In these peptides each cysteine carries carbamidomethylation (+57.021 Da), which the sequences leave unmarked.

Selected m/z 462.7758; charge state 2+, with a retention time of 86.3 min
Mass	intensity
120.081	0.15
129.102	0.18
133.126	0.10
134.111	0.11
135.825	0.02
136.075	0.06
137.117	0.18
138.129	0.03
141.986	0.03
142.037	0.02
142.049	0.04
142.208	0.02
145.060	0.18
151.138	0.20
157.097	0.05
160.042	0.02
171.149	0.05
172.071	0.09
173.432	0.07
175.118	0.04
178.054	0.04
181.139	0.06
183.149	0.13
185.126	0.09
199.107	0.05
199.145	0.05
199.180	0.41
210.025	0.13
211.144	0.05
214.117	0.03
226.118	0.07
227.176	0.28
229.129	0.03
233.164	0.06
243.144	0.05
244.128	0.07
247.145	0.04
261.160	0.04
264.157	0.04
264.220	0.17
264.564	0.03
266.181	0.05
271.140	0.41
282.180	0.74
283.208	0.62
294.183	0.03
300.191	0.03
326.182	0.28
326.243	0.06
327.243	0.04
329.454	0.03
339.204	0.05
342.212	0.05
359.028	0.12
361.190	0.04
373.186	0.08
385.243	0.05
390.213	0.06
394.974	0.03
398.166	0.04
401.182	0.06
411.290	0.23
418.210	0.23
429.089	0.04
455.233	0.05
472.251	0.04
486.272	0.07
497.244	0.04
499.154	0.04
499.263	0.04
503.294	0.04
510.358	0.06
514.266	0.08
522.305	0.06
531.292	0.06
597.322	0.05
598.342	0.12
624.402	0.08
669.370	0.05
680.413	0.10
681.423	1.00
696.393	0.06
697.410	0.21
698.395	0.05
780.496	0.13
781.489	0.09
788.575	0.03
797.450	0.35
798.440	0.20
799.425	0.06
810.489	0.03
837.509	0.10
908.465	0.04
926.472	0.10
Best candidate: SGVGNVFIK[+4.0251]
Confidence in the match: 0.99
Not ruled out: none
Cleavages seen: 8 of 8
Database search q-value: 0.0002
Identified fragments:
ion	m/z
imm. F	120.081
y1-H2O+	133.126
y1-NH3+	134.111
b2+	145.060
y1+	151.138
internal GVG	214.117
b3-H2O+	226.118
b3+	244.128
y2+	264.220
internal VGN	271.140
internal NVF	361.190
b5-NH3+	398.166
y3+	411.290
internal GNVF	418.210
y4+	510.358
b6+	514.266
y5+	624.402
y6+	681.423
y7+	780.496
y8+	837.509

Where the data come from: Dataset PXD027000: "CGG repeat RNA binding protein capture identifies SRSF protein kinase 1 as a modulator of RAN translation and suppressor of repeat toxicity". The sample is from Homo sapiens. Sample details: strain: HEK293T; material: cells; extract: FLAG pull-down of PP7-tagged RNA. The digest was prepared with trypsin. These are HCD spectra acquired on Orbitrap Fusion.